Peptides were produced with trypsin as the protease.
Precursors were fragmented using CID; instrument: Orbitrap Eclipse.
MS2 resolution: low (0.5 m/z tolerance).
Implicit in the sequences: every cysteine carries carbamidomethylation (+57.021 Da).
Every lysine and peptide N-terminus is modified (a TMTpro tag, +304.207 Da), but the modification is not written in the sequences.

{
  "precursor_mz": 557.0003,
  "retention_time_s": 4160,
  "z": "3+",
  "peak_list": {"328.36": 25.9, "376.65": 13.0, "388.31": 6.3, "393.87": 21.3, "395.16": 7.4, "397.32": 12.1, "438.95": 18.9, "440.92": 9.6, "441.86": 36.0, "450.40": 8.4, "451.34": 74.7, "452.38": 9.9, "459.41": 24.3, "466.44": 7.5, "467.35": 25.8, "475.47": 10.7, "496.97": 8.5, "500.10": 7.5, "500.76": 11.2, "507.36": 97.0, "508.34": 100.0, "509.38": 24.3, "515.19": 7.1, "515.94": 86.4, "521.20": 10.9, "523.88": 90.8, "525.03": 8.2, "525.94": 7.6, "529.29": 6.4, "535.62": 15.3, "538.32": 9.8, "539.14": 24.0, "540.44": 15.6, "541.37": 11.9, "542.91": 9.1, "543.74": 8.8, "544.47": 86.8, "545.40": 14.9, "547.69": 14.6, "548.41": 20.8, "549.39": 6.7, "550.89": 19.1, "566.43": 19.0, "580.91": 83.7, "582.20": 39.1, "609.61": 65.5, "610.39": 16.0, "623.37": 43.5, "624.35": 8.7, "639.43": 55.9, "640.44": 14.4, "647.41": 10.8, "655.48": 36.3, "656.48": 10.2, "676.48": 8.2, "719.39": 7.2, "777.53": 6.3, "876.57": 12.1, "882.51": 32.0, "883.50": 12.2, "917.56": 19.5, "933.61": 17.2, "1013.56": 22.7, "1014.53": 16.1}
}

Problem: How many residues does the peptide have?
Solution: Length: 9 residues.

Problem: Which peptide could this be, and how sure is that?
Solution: ELELQIGMK (99%)

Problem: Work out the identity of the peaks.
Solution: 376.65 y4²⁺ | 395.16 b4²⁺ | 440.92 y5²⁺ | 450.40 b5-H2O²⁺ | 451.34 y1 | 452.38 y1 isotope | 459.41 b5²⁺ | 515.94 b6²⁺ | 529.29 b2-H2O | 544.47 b7²⁺ | 582.20 y2 | 609.61 b8²⁺ or y8-H2O²⁺ | 639.43 y3 | 640.44 y3 isotope | 676.48 b3 | 917.56 b5

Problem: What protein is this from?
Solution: RUN and FYVE domain-containing protein 1 (RUFY1, Q96T51), residues 420 to 428.

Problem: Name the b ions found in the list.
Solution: b3, b4, b5, b6 and b7.